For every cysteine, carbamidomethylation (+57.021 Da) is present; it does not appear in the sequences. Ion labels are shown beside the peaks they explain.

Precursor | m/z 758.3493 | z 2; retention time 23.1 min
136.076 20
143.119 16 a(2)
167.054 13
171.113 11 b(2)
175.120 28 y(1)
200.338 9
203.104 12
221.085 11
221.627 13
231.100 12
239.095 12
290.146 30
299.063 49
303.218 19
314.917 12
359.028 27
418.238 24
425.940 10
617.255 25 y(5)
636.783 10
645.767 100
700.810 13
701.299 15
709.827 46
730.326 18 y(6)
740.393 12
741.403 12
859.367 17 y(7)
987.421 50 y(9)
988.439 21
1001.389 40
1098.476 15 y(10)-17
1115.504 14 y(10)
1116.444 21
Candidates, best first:
1. AVTEQGAELSN[Ammonia-loss]EER [likely]

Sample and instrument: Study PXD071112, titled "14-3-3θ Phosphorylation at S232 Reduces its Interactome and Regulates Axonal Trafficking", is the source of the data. This one is from Mus musculus. Conditions of this sample: material: cerebral cortex; genotype: 14-3-3θ S232D knock-in; sex: male; time: 3 months of age; extract: anti-14-3-3θ immunoprecipitation. For digestion, trypsin was used. Spectra were acquired by HCD fragmentation; the instrument was LTQ Orbitrap Velos.